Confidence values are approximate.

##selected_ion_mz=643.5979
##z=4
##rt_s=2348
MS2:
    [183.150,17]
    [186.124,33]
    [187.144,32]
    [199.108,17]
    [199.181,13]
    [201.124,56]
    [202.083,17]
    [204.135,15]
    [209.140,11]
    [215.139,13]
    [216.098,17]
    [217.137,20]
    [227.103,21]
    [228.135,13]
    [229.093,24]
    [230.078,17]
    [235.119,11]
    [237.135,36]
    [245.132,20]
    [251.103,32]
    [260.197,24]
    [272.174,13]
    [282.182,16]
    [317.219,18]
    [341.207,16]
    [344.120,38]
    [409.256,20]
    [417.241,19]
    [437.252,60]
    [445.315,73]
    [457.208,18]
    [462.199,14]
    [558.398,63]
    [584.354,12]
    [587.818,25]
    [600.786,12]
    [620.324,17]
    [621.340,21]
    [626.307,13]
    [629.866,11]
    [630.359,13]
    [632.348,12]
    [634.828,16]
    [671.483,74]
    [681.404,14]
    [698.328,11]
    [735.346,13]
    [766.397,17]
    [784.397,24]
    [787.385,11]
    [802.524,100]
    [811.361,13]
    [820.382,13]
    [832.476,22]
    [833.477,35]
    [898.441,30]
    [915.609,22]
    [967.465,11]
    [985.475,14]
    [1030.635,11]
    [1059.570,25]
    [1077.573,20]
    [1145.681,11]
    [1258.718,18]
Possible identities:
1) SIVHPSYNSNTLNNDIMLIK[+57.0215]LK	0.50
2) SIVHPSYNSNTLNNDIMLIKLK[+57.0215]	0.20
Same sequence; the site is what is uncertain.
Precursor neutral mass: 2570.362 Da
Matched peaks for the first candidate: 260.197 y2 +LK, 445.315 y3 +K[+57.0215], 558.398 y4 +I, 671.483 y5 +L, 802.524 y6 +M, 915.609 y7 +I, 1030.635 y8 +D, 1258.718 y10 +NN, 629.866 y10++, 201.124 b2 +SI, 437.252 b4 +VH, 621.340 b6 +PS, 784.397 b7 +Y, 898.441 b8 +N, 985.475 b9 +S, 600.786 b11++ +NT, 282.182 b3-H2O, 967.465 b9-H2O, 409.256 a4, 187.144 internal TL-CO, 202.083 internal NS, 209.140 internal VH-CO, 215.139 internal TL, 216.098 internal NT, 217.137 internal IM-CO, 228.135 internal LN, 229.093 internal NN, 230.078 internal ND, 235.119 internal HP, 237.135 internal VH, 245.132 internal IM, 251.103 internal SY, 344.120 internal NND, 457.208 internal LNND, 462.199 internal PSYN

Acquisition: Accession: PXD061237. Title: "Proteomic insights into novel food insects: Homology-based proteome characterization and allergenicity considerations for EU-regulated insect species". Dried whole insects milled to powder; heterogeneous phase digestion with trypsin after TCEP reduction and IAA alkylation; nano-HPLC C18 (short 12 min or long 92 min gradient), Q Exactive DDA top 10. Enzyme used for proteolysis: trypsin. Data were collected on Q Exactive HF.